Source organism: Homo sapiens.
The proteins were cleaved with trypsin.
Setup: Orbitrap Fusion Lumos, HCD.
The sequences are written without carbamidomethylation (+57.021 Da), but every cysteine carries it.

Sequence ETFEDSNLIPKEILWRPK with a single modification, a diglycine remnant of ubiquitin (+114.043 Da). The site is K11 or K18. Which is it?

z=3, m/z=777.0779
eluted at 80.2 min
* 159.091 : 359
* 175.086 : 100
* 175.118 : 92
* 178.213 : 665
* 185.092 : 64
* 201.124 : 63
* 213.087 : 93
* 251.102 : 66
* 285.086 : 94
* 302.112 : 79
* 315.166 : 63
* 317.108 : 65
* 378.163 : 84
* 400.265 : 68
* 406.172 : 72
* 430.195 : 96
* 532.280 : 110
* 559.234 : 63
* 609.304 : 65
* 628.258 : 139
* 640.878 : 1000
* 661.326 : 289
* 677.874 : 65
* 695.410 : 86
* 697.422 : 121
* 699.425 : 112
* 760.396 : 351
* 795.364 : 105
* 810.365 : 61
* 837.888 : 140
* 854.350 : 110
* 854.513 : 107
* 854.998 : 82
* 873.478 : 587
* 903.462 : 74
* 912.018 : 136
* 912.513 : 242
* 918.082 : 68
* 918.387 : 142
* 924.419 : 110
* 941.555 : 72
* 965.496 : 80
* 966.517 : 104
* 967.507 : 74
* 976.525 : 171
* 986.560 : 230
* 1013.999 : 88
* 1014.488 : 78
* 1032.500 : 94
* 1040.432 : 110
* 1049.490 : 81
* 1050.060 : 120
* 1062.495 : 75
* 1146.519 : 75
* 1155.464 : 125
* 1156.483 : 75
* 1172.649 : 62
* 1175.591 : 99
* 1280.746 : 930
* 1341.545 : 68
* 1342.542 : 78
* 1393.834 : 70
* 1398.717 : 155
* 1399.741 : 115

With the modification on K11 there is a fit to y(5) at 699.425, y(7) at 941.555 and b(15)^2 at 965.496; with it on K18 there is not. K11 bears the modification, and the peptide is ETFEDSNLIPK[+114.0429]EILWRPK.

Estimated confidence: confident
Labelled peaks:
- immonium W, 159.09
- b(2)-H2O, 213.09
- int(SNL), 315.17
- int(DSN), 317.11
- b(3), 378.16
- y(3), 400.27
- int(DSNL), 430.20
- y(9)^2, 640.88
- int(PK[+114.0429]EIL), 695.41
- y(10)^2, 697.42
- y(5), 699.43
- y(13)^2, 854.51
- y(14)^2, 912.02
- y(14)^2 iso1, 912.51
- b(8)-H2O, 918.39
- y(7), 941.56
- b(15)^2, 965.50
- y(15)^2, 976.53
- b(9), 1049.49
- y(16)^2, 1050.06
- b(10), 1146.52
- y(9), 1280.75
- y(10), 1393.83